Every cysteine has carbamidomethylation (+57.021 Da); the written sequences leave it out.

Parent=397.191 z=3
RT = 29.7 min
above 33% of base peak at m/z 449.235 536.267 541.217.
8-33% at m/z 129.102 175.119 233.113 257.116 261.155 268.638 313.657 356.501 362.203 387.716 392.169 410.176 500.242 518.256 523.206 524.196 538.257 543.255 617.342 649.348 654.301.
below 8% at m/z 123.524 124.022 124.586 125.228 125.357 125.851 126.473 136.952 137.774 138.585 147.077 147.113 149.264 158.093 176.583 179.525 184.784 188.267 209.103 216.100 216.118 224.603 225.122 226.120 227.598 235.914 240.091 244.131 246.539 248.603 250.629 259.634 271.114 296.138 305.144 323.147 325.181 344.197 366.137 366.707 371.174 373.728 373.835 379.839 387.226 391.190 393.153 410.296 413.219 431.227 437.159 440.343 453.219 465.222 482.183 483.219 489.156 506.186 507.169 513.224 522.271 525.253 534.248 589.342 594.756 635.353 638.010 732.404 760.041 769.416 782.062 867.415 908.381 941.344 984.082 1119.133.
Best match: NAHSMLSSTNK
Conf.: 99%
Modified residues: none
Formula: C47H80N16O18S
Calculated mass: 1188.5557 Da
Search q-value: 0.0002
Protein's organism: Schizosaccharomyces pombe
Precursor neutral mass: 1188.551 Da
Ion assignments: 129.102 is y1-H2O+, 147.113 is y1+, 158.093 is a2+, 209.103 is int. AH, 216.118 is y4-H2O++, 225.122 is y4++, 244.131 is y2-NH3+, 259.634 is y5-H2O++, 261.155 is y2+, 268.638 is y5++, 271.114 is b5++, 323.147 is b3+, 325.181 is y6++, 344.197 is y3-H2O+, 362.203 is y3+, 371.174 is b7++, 391.190 is precursor-H2O+++, 392.169 is b4-H2O+, 393.153 is b4-NH3+, 410.176 is b4+, 431.227 is y4-H2O+, 449.235 is y4+, 513.224 is b10-H2O++, 518.256 is y5-H2O+, 523.206 is b5-H2O+, 524.196 is b5-NH3+, 536.267 is y5+, 538.257 is y10++, 541.217 is b5+, 649.348 is y6+, 654.301 is b6+, 867.415 is y8+

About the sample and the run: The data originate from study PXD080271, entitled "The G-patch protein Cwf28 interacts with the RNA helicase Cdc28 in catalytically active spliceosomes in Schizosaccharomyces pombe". The sample comes from Schizosaccharomyces pombe. The sample: strain: h- cwf28-TAP::KanMX4; genotype: Cwf28 C-terminally TAP-tagged; material: tandem affinity purification eluate from cells; treatment: bait: Cwf28-TAP; medium: YE + 5S, 32 °C; extract: tandem affinity purification, tryptic digest. Protease used: trypsin. Acquisition details: instrument LTQ Orbitrap Elite, fragmentation HCD.